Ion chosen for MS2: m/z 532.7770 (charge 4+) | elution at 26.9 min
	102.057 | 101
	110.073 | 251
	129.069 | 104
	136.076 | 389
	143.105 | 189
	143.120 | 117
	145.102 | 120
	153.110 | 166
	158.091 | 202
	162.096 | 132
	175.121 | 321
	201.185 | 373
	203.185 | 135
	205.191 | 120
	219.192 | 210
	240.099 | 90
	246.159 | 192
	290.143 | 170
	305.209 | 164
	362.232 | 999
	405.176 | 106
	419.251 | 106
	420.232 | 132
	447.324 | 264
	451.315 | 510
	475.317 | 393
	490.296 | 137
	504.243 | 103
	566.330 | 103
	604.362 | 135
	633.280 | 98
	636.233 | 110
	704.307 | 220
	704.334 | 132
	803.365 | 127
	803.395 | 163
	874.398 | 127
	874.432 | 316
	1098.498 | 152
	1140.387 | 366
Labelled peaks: {"y1 +R": 175.121, "y2 +A": 246.159, "y4 +EE": 504.243, "y5 +E": 633.280, "y6 +A": 704.334, "y7 +V": 803.395, "y8 +A": 874.432, "y10 +SH": 1098.498, "b1 +(+304.21)-G": 362.232, "b2 +I": 475.317, "b3 +E": 604.362, "y1-NH3": 158.091, "a2": 447.324, "imm(H)": 110.073}
Match: (+304.21)-GIEQAVQSHAVAEEEAR 0.99
PTMs: an iTRAQ 8-plex tag on the N-terminus
Chemical formula: C82[13C]7H146N27[15N]O32
Precursor mass error: -3.5 ppm
Matched intensity: 45%
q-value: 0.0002
Source protein: MICOS complex subunit MIC60 (IMMT, A0ABI7VZU1)
Measured neutral mass: 2127.079 Da

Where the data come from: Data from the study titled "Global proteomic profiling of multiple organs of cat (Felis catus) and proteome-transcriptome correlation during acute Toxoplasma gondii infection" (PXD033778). Derived from Felis catus. The sample: time: 7 days post-infection. Proteins were subjected to digestion with trypsin. The measurements were made on TripleTOF 5600.